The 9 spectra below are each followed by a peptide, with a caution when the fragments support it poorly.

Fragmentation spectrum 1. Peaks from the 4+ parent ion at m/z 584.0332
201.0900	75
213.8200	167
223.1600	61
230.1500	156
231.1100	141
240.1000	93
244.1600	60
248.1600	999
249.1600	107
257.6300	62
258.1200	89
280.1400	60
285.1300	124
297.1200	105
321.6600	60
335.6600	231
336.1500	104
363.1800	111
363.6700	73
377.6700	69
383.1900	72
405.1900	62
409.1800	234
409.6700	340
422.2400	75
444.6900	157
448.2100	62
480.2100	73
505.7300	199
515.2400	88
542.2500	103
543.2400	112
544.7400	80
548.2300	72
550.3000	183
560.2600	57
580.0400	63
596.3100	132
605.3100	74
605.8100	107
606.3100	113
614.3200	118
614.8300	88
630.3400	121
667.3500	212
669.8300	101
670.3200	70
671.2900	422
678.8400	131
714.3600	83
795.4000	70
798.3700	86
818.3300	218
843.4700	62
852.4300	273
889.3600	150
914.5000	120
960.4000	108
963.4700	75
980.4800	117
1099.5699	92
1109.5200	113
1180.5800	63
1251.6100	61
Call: QFFHQM(+15.99)AAEQGQAGRPAVDTK
Match probability: 90%
Elemental formula: C100H153N31O32S
Backbone bonds with an ion: 10 of 20
Annotated peaks:
201.0900	75	?
213.8200	167	?
223.1600	61	?
230.1500	156	y2-H2O
231.1100	141	?
240.1000	93	?
244.1600	60	?
248.1600	999	y2
249.1600	107	?
257.6300	62	?
258.1200	89	b2-H2O
280.1400	60	?
285.1300	124	?
297.1200	105	?
321.6600	60	?
335.6600	231	b5-H2O++
336.1500	104	b5-NH3++
363.1800	111	y3
363.6700	73	?
377.6700	69	?
383.1900	72	internal PAVD
405.1900	62	b3-H2O
409.1800	234	b6-H2O++
409.6700	340	b6-NH3++
422.2400	75	y8++
444.6900	157	b7-H2O++
448.2100	62	?
480.2100	73	b8-H2O++
505.7300	199	?
515.2400	88	?
542.2500	103	b4-H2O
543.2400	112	b4-NH3
544.7400	80	b9-H2O++
548.2300	72	?
550.3000	183	y11++
560.2600	57	b4
580.0400	63	?
596.3100	132	?
605.3100	74	y12-H2O++
605.8100	107	y12-NH3++
606.3100	113	y12-NH3++ M+1
614.3200	118	y12++
614.8300	88	?
630.3400	121	y6
667.3500	212	?
669.8300	101	y13-H2O++
670.3200	70	b5-H2O
671.2900	422	b5-NH3
678.8400	131	y13++
714.3600	83	y14++
795.4000	70	?
798.3700	86	?
818.3300	218	b6-NH3
843.4700	62	y8
852.4300	273	?
889.3600	150	b7-NH3
914.5000	120	y9
960.4000	108	b8-NH3
963.4700	75	?
980.4800	117	?
1099.5699	92	y11
1109.5200	113	?
1180.5800	63	?
1251.6100	61	?

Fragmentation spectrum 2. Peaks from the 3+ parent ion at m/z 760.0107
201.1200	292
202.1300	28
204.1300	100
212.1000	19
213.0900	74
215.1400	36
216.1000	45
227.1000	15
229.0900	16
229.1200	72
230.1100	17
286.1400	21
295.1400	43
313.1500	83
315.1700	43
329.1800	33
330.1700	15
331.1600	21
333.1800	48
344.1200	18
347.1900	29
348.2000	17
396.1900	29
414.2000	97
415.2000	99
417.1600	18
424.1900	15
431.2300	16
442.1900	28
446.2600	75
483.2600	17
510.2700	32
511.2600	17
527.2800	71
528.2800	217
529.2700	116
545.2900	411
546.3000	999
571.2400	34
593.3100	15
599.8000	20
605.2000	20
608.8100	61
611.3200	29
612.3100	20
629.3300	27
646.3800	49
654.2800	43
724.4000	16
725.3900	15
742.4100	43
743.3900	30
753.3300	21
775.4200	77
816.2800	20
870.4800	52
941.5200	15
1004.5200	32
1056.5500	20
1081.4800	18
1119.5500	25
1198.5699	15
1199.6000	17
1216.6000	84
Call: DLGGNDNM(+15.99)GATPDTQETVLEGK
Match probability: 90%
Elemental formula: C91H148N26O40S
Backbone bonds with an ion: 9 of 21
Annotated peaks:
201.1200	292	a2
202.1300	28	?
204.1300	100	?
212.1000	19	?
213.0900	74	?
215.1400	36	?
216.1000	45	?
227.1000	15	?
229.0900	16	?
229.1200	72	b2
230.1100	17	?
286.1400	21	b3
295.1400	43	?
313.1500	83	?
315.1700	43	y3-H2O
329.1800	33	?
330.1700	15	?
331.1600	21	?
333.1800	48	y3
344.1200	18	internal NDN
347.1900	29	?
348.2000	17	?
396.1900	29	?
414.2000	97	?
415.2000	99	?
417.1600	18	?
424.1900	15	?
431.2300	16	?
442.1900	28	internal PDTQ
446.2600	75	y4
483.2600	17	?
510.2700	32	?
511.2600	17	?
527.2800	71	?
528.2800	217	?
529.2700	116	?
545.2900	411	?
546.3000	999	?
571.2400	34	internal PDTQE
593.3100	15	?
599.8000	20	y11-H2O++
605.2000	20	?
608.8100	61	y11++
611.3200	29	?
612.3100	20	?
629.3300	27	?
646.3800	49	y6
654.2800	43	?
724.4000	16	?
725.3900	15	?
742.4100	43	?
743.3900	30	?
753.3300	21	?
775.4200	77	y7
816.2800	20	b8-NH3
870.4800	52	?
941.5200	15	?
1004.5200	32	y9
1056.5500	20	?
1081.4800	18	?
1119.5500	25	y10
1198.5699	15	?
1199.6000	17	y11-NH3
1216.6000	84	y11

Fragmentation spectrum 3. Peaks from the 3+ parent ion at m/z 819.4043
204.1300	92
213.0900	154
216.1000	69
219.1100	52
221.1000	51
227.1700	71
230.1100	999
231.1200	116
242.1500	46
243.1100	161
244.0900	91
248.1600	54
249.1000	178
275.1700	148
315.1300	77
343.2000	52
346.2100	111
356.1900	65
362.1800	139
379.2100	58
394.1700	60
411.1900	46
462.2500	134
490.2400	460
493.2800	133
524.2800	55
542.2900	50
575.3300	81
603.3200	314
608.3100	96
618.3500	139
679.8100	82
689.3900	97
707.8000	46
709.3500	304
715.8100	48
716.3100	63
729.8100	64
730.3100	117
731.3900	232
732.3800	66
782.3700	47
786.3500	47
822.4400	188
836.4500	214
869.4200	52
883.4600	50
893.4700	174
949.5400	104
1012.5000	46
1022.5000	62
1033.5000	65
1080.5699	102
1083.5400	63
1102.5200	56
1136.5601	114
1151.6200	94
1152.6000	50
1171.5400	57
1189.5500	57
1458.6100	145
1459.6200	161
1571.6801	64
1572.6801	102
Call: (-17.03)-QHLQIQSSQSSLNEAITDFAAGK
Match probability: 99%
Elemental formula: C105H166N30O38
Backbone bonds with an ion: 15 of 22
Annotated peaks:
204.1300	92	?
213.0900	154	?
216.1000	69	?
219.1100	52	?
221.1000	51	a2
227.1700	71	?
230.1100	999	?
231.1200	116	?
242.1500	46	?
243.1100	161	?
244.0900	91	?
248.1600	54	?
249.1000	178	b2
275.1700	148	y3
315.1300	77	internal NEA
343.2000	52	?
346.2100	111	y4
356.1900	65	?
362.1800	139	b3
379.2100	58	internal HLQ
394.1700	60	?
411.1900	46	?
462.2500	134	?
490.2400	460	b4
493.2800	133	y5
524.2800	55	?
542.2900	50	?
575.3300	81	a5
603.3200	314	b5
608.3100	96	y6
618.3500	139	?
679.8100	82	?
689.3900	97	?
707.8000	46	?
709.3500	304	y7
715.8100	48	?
716.3100	63	?
729.8100	64	?
730.3100	117	?
731.3900	232	b6
732.3800	66	?
782.3700	47	b14++
786.3500	47	?
822.4400	188	y8
836.4500	214	?
869.4200	52	?
883.4600	50	?
893.4700	174	y9
949.5400	104	?
1012.5000	46	?
1022.5000	62	y10
1033.5000	65	b9
1080.5699	102	?
1083.5400	63	?
1102.5200	56	b10-H2O
1136.5601	114	y11
1151.6200	94	?
1152.6000	50	?
1171.5400	57	?
1189.5500	57	b11-H2O
1458.6100	145	?
1459.6200	161	?
1571.6801	64	?
1572.6801	102	?

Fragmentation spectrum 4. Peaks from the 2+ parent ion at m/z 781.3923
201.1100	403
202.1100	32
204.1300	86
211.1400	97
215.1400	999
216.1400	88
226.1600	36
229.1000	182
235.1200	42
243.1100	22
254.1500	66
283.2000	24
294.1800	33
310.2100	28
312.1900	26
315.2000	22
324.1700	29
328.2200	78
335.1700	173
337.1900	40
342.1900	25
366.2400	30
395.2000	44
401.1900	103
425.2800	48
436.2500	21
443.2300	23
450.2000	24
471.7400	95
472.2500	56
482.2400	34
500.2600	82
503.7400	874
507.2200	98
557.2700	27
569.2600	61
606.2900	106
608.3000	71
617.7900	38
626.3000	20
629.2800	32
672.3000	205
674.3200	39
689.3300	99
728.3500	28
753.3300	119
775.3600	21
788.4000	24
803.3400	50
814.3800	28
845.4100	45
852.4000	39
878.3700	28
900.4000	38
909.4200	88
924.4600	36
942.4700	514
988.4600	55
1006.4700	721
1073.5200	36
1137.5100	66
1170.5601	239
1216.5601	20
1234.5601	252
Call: TLLPMPGVM(+15.99)VGDMGK
Match probability: 99%
Elemental formula: C67H116N16O20S3
Backbone bonds with an ion: 11 of 14
Annotated peaks:
201.1100	403	?
202.1100	32	?
204.1300	86	?
211.1400	97	?
215.1400	999	b2
216.1400	88	?
226.1600	36	?
229.1000	182	internal PM
235.1200	42	?
243.1100	22	?
254.1500	66	internal PGV
283.2000	24	?
294.1800	33	?
310.2100	28	b3-H2O
312.1900	26	?
315.2000	22	?
324.1700	29	?
328.2200	78	b3
335.1700	173	y3
337.1900	40	?
342.1900	25	?
366.2400	30	?
395.2000	44	?
401.1900	103	?
425.2800	48	b4
436.2500	21	?
443.2300	23	?
450.2000	24	y4
471.7400	95	y10-CH4SO++
472.2500	56	?
482.2400	34	internal PMPGV
500.2600	82	?
503.7400	874	y10++
507.2200	98	y5
557.2700	27	?
569.2600	61	y11++
606.2900	106	y6
608.3000	71	?
617.7900	38	y12++
626.3000	20	?
629.2800	32	internal PMPGVM(+15.99)
672.3000	205	?
674.3200	39	y13++
689.3300	99	y7-CH4SO
728.3500	28	?
753.3300	119	y7
775.3600	21	?
788.4000	24	y8-CH4SO
803.3400	50	?
814.3800	28	?
845.4100	45	?
852.4000	39	y8
878.3700	28	?
900.4000	38	?
909.4200	88	y9
924.4600	36	?
942.4700	514	y10-CH4SO
988.4600	55	y10-H2O
1006.4700	721	y10
1073.5200	36	?
1137.5100	66	y11
1170.5601	239	y12-CH4SO
1216.5601	20	y12-H2O
1234.5601	252	y12

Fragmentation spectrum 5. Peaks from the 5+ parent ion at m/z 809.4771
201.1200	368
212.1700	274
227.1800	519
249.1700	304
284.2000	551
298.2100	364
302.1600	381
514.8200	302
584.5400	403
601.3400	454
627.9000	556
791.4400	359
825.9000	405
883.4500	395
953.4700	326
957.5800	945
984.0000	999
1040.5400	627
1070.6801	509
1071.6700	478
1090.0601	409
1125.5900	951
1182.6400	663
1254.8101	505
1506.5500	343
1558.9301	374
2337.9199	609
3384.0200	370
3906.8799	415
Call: IIGFRLSLGILALLTVLAVLGVASRFLDEYLDFHVAK
Match probability: 90%
Elemental formula: C193H312N46O48
Backbone bonds with an ion: 9 of 36
Annotated peaks:
201.1200	368	y5+++
212.1700	274	?
227.1800	519	?
249.1700	304	?
284.2000	551	b3
298.2100	364	internal ILA
302.1600	381	?
514.8200	302	?
584.5400	403	?
601.3400	454	y5
627.9000	556	b12++
791.4400	359	?
825.9000	405	?
883.4500	395	?
953.4700	326	?
957.5800	945	b9
984.0000	999	y17++
1040.5400	627	y18++
1070.6801	509	b10
1071.6700	478	?
1090.0601	409	y19++
1125.5900	951	y20++
1182.6400	663	?
1254.8101	505	b12
1506.5500	343	?
1558.9301	374	?
2337.9199	609	?
3384.0200	370	?
3906.8799	415	?

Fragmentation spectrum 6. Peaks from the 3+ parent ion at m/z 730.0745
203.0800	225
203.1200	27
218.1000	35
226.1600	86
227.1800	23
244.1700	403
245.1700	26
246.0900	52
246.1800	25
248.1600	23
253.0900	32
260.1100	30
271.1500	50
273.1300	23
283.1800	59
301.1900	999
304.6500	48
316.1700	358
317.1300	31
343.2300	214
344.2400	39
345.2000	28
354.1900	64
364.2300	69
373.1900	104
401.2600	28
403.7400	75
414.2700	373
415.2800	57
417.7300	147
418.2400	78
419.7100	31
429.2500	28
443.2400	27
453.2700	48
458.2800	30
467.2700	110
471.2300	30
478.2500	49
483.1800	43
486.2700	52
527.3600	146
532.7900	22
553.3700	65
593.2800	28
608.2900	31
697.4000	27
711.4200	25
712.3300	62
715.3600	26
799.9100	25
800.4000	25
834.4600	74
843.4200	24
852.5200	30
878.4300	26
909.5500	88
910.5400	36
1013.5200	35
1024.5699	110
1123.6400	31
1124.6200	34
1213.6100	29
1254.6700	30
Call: no confident match

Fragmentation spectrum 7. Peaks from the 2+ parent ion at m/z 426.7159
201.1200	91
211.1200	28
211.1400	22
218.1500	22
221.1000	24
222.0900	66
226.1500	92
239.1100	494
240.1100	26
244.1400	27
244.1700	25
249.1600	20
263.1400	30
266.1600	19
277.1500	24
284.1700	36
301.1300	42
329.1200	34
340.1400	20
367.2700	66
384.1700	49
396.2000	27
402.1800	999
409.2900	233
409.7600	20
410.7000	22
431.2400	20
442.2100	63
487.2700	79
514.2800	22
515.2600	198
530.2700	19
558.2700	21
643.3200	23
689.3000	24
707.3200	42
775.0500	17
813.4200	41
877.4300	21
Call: no confident match

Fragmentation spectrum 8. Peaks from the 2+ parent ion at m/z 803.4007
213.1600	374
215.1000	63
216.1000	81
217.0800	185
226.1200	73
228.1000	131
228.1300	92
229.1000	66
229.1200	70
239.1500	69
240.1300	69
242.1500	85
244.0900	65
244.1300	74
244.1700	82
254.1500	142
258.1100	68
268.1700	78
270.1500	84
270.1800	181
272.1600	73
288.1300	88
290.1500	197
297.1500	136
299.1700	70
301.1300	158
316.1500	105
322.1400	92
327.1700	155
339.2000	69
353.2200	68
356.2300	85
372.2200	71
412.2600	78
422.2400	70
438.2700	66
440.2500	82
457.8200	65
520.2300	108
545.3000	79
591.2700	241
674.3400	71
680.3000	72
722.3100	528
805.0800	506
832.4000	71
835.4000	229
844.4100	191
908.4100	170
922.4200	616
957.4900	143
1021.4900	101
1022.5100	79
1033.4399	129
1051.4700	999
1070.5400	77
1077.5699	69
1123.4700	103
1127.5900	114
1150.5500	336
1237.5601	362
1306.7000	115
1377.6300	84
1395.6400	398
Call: not identified

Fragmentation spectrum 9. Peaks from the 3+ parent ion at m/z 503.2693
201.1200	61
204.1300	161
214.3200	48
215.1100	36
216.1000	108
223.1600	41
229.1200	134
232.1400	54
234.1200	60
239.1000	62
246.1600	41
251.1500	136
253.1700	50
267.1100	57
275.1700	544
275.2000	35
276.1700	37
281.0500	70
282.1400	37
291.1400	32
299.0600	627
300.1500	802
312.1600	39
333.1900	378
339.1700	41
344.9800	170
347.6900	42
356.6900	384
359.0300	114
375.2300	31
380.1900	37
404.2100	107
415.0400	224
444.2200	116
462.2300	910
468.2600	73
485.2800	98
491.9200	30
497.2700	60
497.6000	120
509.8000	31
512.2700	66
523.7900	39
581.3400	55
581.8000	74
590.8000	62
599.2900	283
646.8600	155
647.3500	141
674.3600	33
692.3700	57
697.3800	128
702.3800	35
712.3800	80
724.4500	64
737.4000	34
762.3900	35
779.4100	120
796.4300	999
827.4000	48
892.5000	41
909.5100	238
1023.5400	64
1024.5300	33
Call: unknown

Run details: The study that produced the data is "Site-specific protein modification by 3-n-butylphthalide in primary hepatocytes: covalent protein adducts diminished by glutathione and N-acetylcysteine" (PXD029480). This one is from Rattus norvegicus. Digestion protease: trypsin. MS instrument: Q Exactive HF-X.